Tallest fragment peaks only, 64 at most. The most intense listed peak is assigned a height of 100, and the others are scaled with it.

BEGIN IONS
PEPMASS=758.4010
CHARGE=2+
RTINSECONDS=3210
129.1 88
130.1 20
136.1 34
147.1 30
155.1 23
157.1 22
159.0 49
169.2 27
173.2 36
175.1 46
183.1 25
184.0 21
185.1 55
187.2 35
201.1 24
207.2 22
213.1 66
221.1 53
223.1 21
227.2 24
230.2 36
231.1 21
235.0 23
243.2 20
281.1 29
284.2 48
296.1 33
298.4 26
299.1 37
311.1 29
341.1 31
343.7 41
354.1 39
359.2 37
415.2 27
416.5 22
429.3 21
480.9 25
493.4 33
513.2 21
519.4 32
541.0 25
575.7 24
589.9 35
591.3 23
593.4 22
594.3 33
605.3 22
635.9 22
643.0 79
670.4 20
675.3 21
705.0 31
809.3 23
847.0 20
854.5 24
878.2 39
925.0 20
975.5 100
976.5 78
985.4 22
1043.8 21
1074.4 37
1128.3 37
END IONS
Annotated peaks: 175.1: y1 +R | 359.2: y3 +LA | 519.4: y4 +C(cam) | 975.5: y10 | 1074.4: y11 +V | 213.1: b2 +LV | 157.1: y1-H2O | 341.1: y3-H2O | 296.1: b3-H2O | 185.1: a2 | 513.2: a5 | 854.5: a10 | 976.5: y10 M+1
Peptide candidates:
  LVTQVGAAAADC(cam)LAR (confidence 99%)
Mods: carbamidomethylation on C12
Elemental formula: C63H110N20O21S
Theoretical neutral mass: 1514.7875 Da
Precursor mass error: -0.0 ppm
Explained intensity: 27%
Species: Mycolicibacterium smegmatis

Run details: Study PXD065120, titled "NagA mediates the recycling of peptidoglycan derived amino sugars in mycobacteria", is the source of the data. The sample material stems from Mycolicibacterium smegmatis. Recorded for this sample: material: whole cells; medium: Middlebrook 7H9; time: mid-exponential phase (OD600 0.8); genotype: wild type. The proteins underwent trypsin digestion. Instrument | Orbitrap Fusion. MS2 resolution: low (0.5 m/z tolerance).